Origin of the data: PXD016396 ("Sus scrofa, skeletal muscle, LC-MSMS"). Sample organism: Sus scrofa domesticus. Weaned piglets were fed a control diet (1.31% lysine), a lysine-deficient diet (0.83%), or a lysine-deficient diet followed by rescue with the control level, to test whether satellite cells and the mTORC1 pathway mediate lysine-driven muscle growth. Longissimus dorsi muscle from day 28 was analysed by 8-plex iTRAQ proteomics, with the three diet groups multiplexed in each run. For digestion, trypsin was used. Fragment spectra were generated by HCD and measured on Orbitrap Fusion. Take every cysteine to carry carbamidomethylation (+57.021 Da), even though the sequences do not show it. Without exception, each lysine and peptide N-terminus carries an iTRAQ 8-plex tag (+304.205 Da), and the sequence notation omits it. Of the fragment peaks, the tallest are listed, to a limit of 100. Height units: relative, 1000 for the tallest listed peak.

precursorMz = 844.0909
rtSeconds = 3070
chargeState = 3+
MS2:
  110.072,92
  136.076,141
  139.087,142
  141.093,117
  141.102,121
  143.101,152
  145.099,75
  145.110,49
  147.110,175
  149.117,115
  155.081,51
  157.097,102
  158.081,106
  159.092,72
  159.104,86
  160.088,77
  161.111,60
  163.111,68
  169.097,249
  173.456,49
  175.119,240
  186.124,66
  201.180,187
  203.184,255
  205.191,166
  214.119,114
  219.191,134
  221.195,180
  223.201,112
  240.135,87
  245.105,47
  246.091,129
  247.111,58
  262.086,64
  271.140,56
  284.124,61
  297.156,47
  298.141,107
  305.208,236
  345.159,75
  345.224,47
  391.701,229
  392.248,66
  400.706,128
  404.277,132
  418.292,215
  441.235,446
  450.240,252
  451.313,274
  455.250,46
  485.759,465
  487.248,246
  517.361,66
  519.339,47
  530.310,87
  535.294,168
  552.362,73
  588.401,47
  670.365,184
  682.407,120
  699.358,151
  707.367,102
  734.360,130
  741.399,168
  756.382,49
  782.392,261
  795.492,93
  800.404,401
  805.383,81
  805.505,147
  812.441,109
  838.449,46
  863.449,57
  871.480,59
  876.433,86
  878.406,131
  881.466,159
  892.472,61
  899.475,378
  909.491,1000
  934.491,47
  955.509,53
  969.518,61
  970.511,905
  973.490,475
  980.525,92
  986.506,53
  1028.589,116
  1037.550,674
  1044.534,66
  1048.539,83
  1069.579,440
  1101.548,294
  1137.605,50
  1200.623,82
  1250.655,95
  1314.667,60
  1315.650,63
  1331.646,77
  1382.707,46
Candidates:
#1 SGSYTVAVM[Oxidation]NVGAPAAGM[Oxidation]NAAVR (very strong, 99%)
Chemical formula: C99[13C]7H176N31[15N]O35S2
Mass error: -4.5 ppm
Bond coverage: 17 of 22
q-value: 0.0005
Observed mass: 2529.251 Da
What each peak is:
y10-64	909.491
b7	970.511
y12-64	1037.550
y10	973.490
b8	1069.579
b5	800.404
b6	899.475
y12	1101.548
b5-18	782.392
y10^2+	487.248
y1	175.119
y7-64	670.365
y8-64	741.399
b6-18	881.466
b4	699.358
Imm-Y	136.076
y7	734.360
y9-64	812.441
y14-64	1250.655
y11-64	980.525
int. APA	240.135
y5	530.310
y9	876.433
y13	1200.623
y8	805.383
y11	1044.534
b1	392.248
y14	1314.667
a6	871.480
int. NVG	271.140
int. GAPA	297.156
y3	345.224
y10-64^2+	455.250